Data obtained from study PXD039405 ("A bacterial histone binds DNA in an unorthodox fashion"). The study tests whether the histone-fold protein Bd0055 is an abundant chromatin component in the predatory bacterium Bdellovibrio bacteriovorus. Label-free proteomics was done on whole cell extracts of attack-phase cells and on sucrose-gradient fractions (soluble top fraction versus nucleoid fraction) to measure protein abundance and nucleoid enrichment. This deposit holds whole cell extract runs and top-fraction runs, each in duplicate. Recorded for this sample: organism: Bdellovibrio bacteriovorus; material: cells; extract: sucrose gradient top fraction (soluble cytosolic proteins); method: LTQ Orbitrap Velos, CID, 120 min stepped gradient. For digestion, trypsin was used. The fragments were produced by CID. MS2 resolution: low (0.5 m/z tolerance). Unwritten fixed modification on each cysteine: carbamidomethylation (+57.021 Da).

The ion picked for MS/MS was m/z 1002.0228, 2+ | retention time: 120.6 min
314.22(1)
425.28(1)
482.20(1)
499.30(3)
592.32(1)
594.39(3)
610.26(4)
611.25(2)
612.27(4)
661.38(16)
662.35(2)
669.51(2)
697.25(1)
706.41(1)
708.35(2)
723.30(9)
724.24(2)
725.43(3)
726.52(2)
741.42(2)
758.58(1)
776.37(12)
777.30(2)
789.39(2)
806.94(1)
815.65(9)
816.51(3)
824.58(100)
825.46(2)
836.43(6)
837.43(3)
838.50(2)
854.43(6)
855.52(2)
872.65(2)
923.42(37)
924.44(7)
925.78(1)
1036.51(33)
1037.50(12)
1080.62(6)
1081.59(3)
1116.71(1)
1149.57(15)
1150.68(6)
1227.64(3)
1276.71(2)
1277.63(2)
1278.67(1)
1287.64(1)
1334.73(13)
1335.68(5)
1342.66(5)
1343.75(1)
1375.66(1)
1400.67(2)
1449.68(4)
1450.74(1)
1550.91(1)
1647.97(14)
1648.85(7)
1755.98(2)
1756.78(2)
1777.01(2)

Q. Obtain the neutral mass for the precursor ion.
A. 2002.031 Da. Working: subtract the proton mass 1.00728 from the m/z, then multiply by 2.

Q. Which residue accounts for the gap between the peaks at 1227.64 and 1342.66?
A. Difference 115.02, in line with aspartate (D) (residue mass 115.03).

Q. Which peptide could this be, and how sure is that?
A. LIEPTDGQIIFDGQDITK [99%]

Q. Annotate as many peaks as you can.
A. 661.38: y6+, 776.37: y7+, 923.42: y8+, 1036.51: y9+, 1149.57: y10+, 1277.63: y11+, 1334.73: y12+, 1449.68: y13+, 725.43: y13++, 1647.97: y15+, 824.58: y15++, 854.43: b8+, 1080.62: b10+, 1227.64: b11+, 1342.66: b12+, 815.65: y15-H2O++, 708.35: b7-H2O+, 836.43: b8-H2O+, 662.35: y6+ M+1, 777.30: y7+ M+1, 855.52: b8+ M+1, 924.44: y8+ M+1, 1037.50: y9+ M+1, 1081.59: b10+ M+1, 1150.68: y10+ M+1, 1278.67: y11+ M+1, 1335.68: y12+ M+1, 1343.75: b12+ M+1, 1450.74: y13+ M+1, 1648.85: y15+ M+1

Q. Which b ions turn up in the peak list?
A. b8, b10, b11 and b12.

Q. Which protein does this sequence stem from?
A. ABC transporter ATP-binding protein (B9G79_12630, A0A1Z3NA97, Bdellovibrio bacteriovorus), residues 364 to 381.

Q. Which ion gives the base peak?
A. The signal at m/z 824.58 corresponds to y15++, namely the last 15 residues (PTDGQIIFDGQDITK), charge 2+.

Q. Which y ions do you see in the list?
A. y6, y7, y8, y9, y10, y11, y12, y13 and y15.